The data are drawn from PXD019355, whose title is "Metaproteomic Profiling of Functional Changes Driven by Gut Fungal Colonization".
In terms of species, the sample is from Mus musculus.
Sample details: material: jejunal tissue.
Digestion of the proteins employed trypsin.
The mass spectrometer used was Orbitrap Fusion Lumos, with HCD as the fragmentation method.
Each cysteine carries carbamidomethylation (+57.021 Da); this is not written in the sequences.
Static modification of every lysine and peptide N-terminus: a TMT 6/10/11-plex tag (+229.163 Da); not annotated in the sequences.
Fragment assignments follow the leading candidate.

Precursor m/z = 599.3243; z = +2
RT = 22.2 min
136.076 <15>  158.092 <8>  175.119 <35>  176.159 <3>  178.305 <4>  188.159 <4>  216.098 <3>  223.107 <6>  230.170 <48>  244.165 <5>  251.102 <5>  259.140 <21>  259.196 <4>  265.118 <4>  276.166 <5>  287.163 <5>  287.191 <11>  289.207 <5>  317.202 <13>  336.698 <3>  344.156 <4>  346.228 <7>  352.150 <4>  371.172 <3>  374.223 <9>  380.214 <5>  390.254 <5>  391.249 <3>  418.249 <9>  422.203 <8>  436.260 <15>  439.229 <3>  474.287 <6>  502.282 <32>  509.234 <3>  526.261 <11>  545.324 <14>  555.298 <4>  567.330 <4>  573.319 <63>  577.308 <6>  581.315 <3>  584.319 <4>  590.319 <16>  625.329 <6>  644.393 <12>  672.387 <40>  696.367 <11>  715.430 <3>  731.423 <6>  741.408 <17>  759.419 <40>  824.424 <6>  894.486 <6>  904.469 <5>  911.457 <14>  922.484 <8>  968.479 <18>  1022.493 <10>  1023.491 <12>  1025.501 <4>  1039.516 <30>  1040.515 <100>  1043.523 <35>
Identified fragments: 175.119 -> y1 +R; 276.166 -> y2 +T; 439.229 -> y3 +Y; 526.261 -> y4 +S; 625.329 -> y5 +V; 696.367 -> y6 +A; 824.424 -> y7 +Q; 911.457 -> y8 +S; 287.191 -> b1 +G; 374.223 -> b2 +S; 502.282 -> b3 +Q; 573.319 -> b4 +A; 672.387 -> b5 +V; 759.419 -> b6 +S; 922.484 -> b7 +Y; 158.092 -> y1-NH3; 259.140 -> y2-NH3; 422.203 -> y3-NH3; 509.234 -> y4-NH3; 741.408 -> b6-H2O; 904.469 -> b7-H2O; 259.196 -> a1; 346.228 -> a2; 474.287 -> a3; 545.324 -> a4; 644.393 -> a5; 731.423 -> a6; 894.486 -> a7; 590.319 -> p-H2O(2+); 216.098 -> internal SQ; 223.107 -> internal SY-CO; 251.102 -> internal SY; 265.118 -> internal YT; 352.150 -> internal SYT; 136.076 -> imm(Y); 230.170 -> cleaved tag
Possible sequences:
1) GSQAVSYTR, confident, 99%
Modifications: only the fixed ones; Molecular formula: C48[13C]4H85N14[15N]O17; Intensity explained: 61%; Bond coverage: 8 of 8; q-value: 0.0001; Protein: Mucin-2 (Fcgbp, E9Q9C6); Organism: Mus musculus; Neutral mass: 1196.634 Da; Residues the ladder does not order: none